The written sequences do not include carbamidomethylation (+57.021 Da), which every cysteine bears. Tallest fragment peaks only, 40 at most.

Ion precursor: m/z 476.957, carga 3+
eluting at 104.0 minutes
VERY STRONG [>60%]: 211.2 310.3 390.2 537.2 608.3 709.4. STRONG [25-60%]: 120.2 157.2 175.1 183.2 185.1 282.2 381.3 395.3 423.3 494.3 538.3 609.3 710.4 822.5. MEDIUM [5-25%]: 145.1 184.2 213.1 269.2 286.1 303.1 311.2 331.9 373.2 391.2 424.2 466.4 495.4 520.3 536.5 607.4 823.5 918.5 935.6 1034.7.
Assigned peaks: 175.1 is y1, 303.1 is y2, 390.2 is y3, 537.2 is y4, 269.2 is y4 2+, 608.3 is y5, 709.4 is y6, 822.5 is y7, 935.6 is y8, 1034.7 is y9, 185.1 is b2, 282.2 is b3, 395.3 is b4, 494.3 is b5, 607.4 is b6, 286.1 is y2-NH3, 373.2 is y3-NH3, 918.5 is y8-NH3, 157.2 is a2, 520.3 is b10 2+ or y4-NH3, 120.2 is F immonium, 391.2 is y3 isotope, 495.4 is b5 isotope, 538.3 is y4 isotope, 609.3 is y5 isotope, 710.4 is y6 isotope, 823.5 is y7 isotope
Possible peptides: {"IAPIVILTAFSQR": "99%"}
Chemical formula: C67H113N17O17
Calculated mass: 1427.8500 Da
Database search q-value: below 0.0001
Neutral mass: 1427.849 Da

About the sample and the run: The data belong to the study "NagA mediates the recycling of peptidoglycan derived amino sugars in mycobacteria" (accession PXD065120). Organism of origin: Mycolicibacterium smegmatis. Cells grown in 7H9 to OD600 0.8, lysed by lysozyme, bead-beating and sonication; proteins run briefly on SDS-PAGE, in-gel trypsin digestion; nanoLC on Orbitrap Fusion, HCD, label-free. The sample: material: whole cells; medium: Middlebrook 7H9; time: mid-exponential phase (OD600 0.8); genotype: nagA deletion mutant. Protease for the digest: trypsin. For these measurements the instrument was Orbitrap Fusion. MS2 resolution: low (0.5 m/z tolerance).